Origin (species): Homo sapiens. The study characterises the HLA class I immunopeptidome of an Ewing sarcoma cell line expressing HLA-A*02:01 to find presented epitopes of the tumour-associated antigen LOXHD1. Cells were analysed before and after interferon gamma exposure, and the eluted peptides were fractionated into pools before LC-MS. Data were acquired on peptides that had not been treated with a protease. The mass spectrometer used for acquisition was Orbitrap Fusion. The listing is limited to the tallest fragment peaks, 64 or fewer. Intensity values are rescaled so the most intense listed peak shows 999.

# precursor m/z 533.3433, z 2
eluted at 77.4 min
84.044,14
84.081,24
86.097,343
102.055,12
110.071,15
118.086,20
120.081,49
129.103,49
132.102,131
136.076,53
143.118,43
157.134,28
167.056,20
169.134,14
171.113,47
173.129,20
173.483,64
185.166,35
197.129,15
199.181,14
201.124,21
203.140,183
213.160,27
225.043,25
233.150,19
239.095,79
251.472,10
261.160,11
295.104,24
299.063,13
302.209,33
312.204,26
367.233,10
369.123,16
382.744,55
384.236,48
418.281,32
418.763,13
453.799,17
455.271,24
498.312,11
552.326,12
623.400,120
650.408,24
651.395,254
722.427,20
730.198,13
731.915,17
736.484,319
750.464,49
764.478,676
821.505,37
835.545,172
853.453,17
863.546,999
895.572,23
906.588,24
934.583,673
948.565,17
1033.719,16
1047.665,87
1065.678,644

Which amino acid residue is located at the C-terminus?
L/I (leucine or isoleucine).

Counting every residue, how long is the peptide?
11 residues long.

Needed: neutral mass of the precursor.
1064.672 Da, which is the difference m/z − 1.00728 multiplied by 2.

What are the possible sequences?
GLGRAPVLVAL
Match probability: 99%

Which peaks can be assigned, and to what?
86.097 is immonium L/I; 132.102 is y(1); 143.118 is a(2); 169.134 is PV-CO internal; 171.113 is b(2); 185.166 is VL-CO internal; 197.129 is PV internal; 203.140 is y(2); 213.160 is VL internal; 302.209 is y(3); 382.744 is b(8)++; 384.236 is b(4); 455.271 is b(5); 552.326 is b(6); 623.400 is a(7); 651.395 is b(7); 736.484 is a(8); 764.478 is b(8); 863.546 is b(9); 895.572 is y(9); 906.588 is a(10); 934.583 is b(10); 1065.678 is prec

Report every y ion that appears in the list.
y1, y2, y3 and y9.

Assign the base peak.
The signal at m/z 863.546 is annotated b(9): the first 9 residues (GLGRAPVLV), charge 1+.